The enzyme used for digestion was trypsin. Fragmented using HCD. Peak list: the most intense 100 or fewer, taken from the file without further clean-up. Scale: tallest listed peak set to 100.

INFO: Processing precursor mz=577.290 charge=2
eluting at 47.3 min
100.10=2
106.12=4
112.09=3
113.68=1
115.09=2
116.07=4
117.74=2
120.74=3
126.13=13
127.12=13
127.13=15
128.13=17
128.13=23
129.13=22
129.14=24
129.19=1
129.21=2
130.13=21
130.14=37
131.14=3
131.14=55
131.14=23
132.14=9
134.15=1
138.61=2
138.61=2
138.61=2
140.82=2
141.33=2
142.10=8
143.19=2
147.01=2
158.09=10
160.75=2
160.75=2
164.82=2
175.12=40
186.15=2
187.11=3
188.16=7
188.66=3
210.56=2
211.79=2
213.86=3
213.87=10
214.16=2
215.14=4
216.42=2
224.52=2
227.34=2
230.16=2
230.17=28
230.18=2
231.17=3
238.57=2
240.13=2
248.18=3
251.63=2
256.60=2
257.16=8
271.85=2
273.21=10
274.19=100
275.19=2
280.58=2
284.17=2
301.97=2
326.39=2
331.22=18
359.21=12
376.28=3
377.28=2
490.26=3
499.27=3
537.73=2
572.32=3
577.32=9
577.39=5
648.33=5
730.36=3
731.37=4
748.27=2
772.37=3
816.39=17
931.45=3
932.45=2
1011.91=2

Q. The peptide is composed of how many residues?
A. 8 amino acid residues.

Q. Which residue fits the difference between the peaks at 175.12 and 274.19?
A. The two peaks differ by 99.07; this matches valine (V), residue mass 99.07.

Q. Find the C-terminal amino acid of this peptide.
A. Arginine [R].

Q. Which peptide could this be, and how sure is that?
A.
1. (+229.16)-EM(+15.99)GTTDVR (0.98)

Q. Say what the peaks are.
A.
112.09  R-NH3 immonium
126.13  reporter
127.12  reporter
127.13  reporter
128.13  reporter
128.13  reporter
129.13  reporter
129.14  reporter
130.13  reporter
130.14  reporter
131.14  reporter
131.14  reporter
131.14  reporter
132.14  reporter M+1
158.09  y1-NH3
175.12  y1
230.17  tag ion
231.17  tag ion M+1
257.16  y2-NH3
274.19  y2
275.19  y2 M+1
331.22  a1
359.21  b1
490.26  y4
499.27  b3-CH4SO
648.33  y6
731.37  y7-CH4SO
816.39  b6-CH4SO

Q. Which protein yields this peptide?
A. Large ribosomal subunit protein eL31 (RpL31, Q9V597), residues 53 to 60.

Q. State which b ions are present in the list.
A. b1.

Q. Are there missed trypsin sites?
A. There are none.

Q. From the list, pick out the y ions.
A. y1, y2, y4 and y6.